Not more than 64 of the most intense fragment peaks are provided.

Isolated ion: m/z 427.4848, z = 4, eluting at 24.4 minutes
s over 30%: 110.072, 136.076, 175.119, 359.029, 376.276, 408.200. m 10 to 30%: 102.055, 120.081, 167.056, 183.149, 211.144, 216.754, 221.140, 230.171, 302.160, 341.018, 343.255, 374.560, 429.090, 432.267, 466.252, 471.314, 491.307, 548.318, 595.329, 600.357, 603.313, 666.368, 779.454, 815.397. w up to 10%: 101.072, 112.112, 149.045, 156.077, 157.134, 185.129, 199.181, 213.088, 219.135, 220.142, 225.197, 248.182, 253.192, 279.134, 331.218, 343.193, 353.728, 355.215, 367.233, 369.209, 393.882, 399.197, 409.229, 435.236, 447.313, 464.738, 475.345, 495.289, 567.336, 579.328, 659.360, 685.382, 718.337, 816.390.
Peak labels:
mz,ion
175.119,y1
409.229,y3
466.252,y4
603.313,y5
302.160,y5^2
718.337,y6
815.397,y7
408.200,y7^2
464.738,y8^2
331.218,b1
432.267,b2
595.329,b3
666.368,b4
779.454,b5
399.197,y7-H2O^2
567.336,a3
110.072,imm H
136.076,imm Y
230.171,whole tag
Best candidate: [TMT6plex]-TTYALLPDHGPHR
How sure: very strong
Backbone bonds with an ion: 11 of 12; Organism: Rattus norvegicus; Observed mass: 1705.910 Da; Stretches of unproven order: P11-H12

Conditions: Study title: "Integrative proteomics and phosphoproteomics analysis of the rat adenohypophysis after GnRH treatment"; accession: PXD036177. Species of origin: Rattus norvegicus. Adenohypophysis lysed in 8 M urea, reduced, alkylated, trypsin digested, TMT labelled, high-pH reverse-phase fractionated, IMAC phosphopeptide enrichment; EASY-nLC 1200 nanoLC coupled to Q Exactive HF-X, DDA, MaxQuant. Sample conditions: material: adenohypophysis; multiplexed conditions: negative control and GnRH (gonadorelin) treated. Proteolysis: trypsin. The technique used to fragment the peptides was HCD.